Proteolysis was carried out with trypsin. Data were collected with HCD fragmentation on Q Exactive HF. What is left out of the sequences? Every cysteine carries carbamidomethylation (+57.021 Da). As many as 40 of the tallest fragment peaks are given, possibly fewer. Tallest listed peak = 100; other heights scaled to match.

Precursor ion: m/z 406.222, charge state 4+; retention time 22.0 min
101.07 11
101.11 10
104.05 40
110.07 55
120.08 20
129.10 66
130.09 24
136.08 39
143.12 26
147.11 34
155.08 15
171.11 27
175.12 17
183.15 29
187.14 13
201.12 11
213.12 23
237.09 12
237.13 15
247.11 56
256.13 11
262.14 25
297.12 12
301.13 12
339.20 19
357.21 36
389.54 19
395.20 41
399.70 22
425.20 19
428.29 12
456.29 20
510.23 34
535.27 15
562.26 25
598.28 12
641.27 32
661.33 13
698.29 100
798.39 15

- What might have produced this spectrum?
  KVEVPGTIHVHYDK, probability 99%

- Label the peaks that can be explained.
  147.11: y1
262.14: y2
425.20: y3
562.26: y4
661.33: y5
798.39: y6
399.70: y6++
535.27: y9++
389.54: y10+++
357.21: b3
129.10: y1-H2O
130.09: y1-NH3
339.20: b3-H2O
101.11: a1
256.13: int. PGT
110.07: imm(H)
136.08: imm(Y)